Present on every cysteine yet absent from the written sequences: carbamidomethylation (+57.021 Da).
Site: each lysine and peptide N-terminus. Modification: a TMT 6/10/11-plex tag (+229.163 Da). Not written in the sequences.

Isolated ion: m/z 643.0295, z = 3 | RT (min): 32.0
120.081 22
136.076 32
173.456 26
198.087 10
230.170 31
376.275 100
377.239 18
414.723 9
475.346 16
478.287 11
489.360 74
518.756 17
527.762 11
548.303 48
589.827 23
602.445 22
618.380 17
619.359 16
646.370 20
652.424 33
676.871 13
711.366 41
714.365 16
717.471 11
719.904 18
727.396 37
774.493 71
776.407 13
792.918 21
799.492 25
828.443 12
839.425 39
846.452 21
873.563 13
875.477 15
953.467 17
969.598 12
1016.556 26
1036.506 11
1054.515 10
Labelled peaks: 376.275 [y1]; 489.360 [y2]; 602.445 [y3]; 717.471 [y4]; 774.493 [y5]; 873.563 [y6]; 548.303 [b3]; 711.366 [b4]; 839.425 [b5]; 953.467 [b6]; 1054.515 [b7]; 1036.506 [b7-H2O]; 120.081 [imm(F)]; 136.076 [imm(Y)]; 230.170 [cleaved tag]
Likeliest peptide: GNFYQNTVGDLLK (0.99)
Calculated mass: 1926.0617 Da; Mass error: +2.6 ppm; Intensity explained: 54%; Bonds covered: 10 of 12; Organism: Homo sapiens; Neutral mass: 1926.067 Da; Residues the ladder does not order: G1-F3

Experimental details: Sample origin: Homo sapiens. Recorded for this sample: material: sperm from semen; clinical group: normal. Proteins were cut into peptides with trypsin. Instrument: Orbitrap Fusion, HCD.